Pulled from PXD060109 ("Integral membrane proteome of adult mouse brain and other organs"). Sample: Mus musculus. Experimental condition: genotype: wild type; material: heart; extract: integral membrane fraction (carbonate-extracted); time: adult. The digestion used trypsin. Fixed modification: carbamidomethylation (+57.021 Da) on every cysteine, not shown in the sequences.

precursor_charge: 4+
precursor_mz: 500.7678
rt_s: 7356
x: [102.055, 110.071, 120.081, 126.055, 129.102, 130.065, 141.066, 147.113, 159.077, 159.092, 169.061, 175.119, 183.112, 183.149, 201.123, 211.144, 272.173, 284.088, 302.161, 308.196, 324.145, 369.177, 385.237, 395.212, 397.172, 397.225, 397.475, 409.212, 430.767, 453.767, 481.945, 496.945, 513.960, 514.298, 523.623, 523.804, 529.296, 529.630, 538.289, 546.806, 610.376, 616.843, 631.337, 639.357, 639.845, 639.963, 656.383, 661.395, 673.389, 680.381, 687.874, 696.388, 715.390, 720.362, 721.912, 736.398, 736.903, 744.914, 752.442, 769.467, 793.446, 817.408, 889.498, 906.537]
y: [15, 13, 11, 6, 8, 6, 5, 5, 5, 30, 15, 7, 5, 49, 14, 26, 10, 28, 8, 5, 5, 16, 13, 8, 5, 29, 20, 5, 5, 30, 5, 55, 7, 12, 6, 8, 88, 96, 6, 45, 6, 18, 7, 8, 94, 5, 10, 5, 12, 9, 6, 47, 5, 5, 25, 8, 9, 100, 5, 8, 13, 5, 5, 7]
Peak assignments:
175.119  y(1)
272.173  y(2)
656.383  y(5)
769.467  y(6)
385.237  y(6)++
453.767  y(7)++
546.806  y(8)++
639.845  y(9)++
696.388  y(10)++
744.914  y(11)++
496.945  y(11)+++
793.446  y(12)++
529.296  y(12)+++
639.357  y(5)-NH3
752.442  y(6)-NH3
889.498  y(7)-NH3
538.289  y(8)-NH3++
631.337  y(9)-NH3++
687.874  y(10)-NH3++
736.398  y(11)-NH3++
169.061  b(2)-H2O
284.088  b(3)-H2O
397.172  b(4)-H2O
102.055  a(1)
159.077  a(2)
183.149  internal-LP-CO
211.144  internal-LP
308.196  internal-LPP
324.145  internal-WH
397.225  internal-PLW
720.362  internal-PLWWH
817.408  internal-PPLWWH
110.071  Imm-H
159.092  Imm-W
529.630  y(12)+++ M+1
736.903  y(11)-NH3++ M+1
Ranking:
#1 EGDLPPLWWHIVT(+27.99)RPR (0.85)
Mods: formylation on T13 | Calculated monoisotopic mass: 1999.0428 Da | Error: -0.4 ppm | Explained intensity: 78% | Backbone bonds with an ion: 10 of 15 | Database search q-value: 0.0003 | Taxon: Mus musculus | Neutral mass: 1999.042 Da